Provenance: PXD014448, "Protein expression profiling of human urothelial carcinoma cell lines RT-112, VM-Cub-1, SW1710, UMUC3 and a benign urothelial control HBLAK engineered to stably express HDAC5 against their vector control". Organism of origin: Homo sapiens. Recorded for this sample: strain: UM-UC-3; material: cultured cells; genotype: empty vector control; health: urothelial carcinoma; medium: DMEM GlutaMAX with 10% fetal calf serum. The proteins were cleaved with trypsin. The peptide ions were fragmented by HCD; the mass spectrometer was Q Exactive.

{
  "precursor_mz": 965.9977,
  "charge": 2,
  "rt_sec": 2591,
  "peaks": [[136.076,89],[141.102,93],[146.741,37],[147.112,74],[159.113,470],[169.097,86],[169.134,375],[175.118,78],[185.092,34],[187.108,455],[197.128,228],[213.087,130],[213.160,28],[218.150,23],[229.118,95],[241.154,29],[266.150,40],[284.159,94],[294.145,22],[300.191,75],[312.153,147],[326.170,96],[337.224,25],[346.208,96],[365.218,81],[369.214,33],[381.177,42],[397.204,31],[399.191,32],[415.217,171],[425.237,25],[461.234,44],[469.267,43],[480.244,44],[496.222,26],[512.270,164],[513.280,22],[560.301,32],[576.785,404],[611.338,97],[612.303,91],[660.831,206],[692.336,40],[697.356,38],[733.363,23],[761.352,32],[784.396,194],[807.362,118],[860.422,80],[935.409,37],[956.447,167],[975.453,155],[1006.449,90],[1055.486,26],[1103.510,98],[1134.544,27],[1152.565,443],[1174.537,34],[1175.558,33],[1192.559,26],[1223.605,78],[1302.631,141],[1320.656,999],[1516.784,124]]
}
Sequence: SVIDPVPAPVGDSHVDGAAK (high, 99%)
Formula: C84H135N23O29 | Calculated monoisotopic mass: 1929.9796 Da | Mass error: +0.6 ppm | Matched intensity: 80% | Cleavages seen: 15 of 19 | Protein match: Serine/threonine-protein kinase PAK 2 (PAK2, Q13177)
Matched peaks: 1320.656 is y14, 159.113 is a2, 187.108 is b2, 1152.565 is y12, 576.785 is y12(2+), 169.134 is internal-PV-CO, 197.128 is internal-PV, 660.831 is y14(2+), 784.396 is y8, 415.217 is b4, 956.447 is y10, 512.270 is b5, 312.153 is internal-DPV, 1302.631 is y14-H2O, 213.087 is internal-DP, 1516.784 is y16, 611.338 is b6, 326.170 is internal-IDP, 346.208 is y4, 229.118 is internal-ID, 612.303 is y13(2+), 169.097 is b2-H2O, 365.218 is internal-PVPA, 1223.605 is y13, 300.191 is b3, 147.112 is y1, 461.234 is y5, 266.150 is internal-PAP, 697.356 is y7, 185.092 is internal-DP-CO, 560.301 is y6, 397.204 is b4-H2O, 213.160 is internal-VI, 1134.544 is y12-H2O, 425.237 is internal-VIDP, 218.150 is y2